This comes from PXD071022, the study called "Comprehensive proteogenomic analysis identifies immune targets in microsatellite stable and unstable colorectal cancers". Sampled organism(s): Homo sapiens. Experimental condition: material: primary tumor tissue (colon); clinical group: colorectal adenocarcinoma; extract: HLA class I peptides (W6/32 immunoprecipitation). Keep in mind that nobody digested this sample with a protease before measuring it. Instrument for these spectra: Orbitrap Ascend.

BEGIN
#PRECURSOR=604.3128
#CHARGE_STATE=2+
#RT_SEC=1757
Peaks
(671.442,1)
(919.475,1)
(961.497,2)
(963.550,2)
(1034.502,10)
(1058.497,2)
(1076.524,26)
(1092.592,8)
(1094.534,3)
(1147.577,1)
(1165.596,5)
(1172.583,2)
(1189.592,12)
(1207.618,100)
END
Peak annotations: 671.44 = y5, 963.55 = y7, 1092.59 = y8, 1076.52 = b8, 1058.50 = b8-H2O, 1207.62 = precursor
Sequence: DEYERARRL [0.99]
PTMs: none; Elemental formula: C50H82N18O17; Calculated monoisotopic mass: 1206.6105 Da; Bond coverage: 4 of 8; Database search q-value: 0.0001; Protein match: Pre-mRNA-processing factor 6 (PRPF6, O94906); Taxon: Homo sapiens; Precursor neutral mass: 1206.611 Da; Order not shown by the fragments: Y3-E4, R5-R8